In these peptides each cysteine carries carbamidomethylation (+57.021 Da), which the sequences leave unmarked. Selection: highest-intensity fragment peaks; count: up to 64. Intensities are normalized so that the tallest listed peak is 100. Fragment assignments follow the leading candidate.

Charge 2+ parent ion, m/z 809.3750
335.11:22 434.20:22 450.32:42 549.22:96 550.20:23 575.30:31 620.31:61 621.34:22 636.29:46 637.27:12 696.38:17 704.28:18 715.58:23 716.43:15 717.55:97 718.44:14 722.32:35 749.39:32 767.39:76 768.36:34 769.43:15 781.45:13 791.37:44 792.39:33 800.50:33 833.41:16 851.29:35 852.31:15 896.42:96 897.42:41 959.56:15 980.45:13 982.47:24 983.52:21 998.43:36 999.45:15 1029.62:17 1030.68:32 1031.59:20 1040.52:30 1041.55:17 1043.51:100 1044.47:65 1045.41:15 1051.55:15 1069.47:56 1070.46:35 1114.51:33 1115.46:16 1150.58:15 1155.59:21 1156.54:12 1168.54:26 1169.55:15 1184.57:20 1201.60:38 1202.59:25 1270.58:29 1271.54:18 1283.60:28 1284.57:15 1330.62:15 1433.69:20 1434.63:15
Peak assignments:
y12++ 717.55
y7 896.42
y5 636.29
y4 450.32
y7 isotope 897.42
b7 722.32
precursor-H2O++ 800.50
y6 749.39
y9 1040.52
y11 1270.58
b10 1168.54
b9 982.47
y8 983.52
y10 1155.59
y12 1433.69
b7-H2O 704.28
y11 isotope 1271.54
y9 isotope 1041.55
b10 isotope 1169.55
b10-H2O 1150.58
y12 isotope 1434.63
y10 isotope 1156.54
y5 isotope 637.27
What it could be:
- ALYDDGSFLWSESK, probability 99%
Formula: C74H104N16O25; Precursor error: -0.3 ppm; Share of listed intensity explained: 36%; Bond coverage: 9 of 13; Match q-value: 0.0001; Species: Chlamydomonas reinhardtii; Observed mass: 1616.735 Da; Residues whose order the peaks leave open: A1-L2, S11-K14

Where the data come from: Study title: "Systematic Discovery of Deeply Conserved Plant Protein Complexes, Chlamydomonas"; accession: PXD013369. Species of origin: Chlamydomonas reinhardtii. Recorded for this sample: run type: fraction series; material: whole cells; fraction: 50. Proteins were subjected to digestion with trypsin. Fragmented using CID. Fragment masses are of low resolution, good to about 0.5 m/z.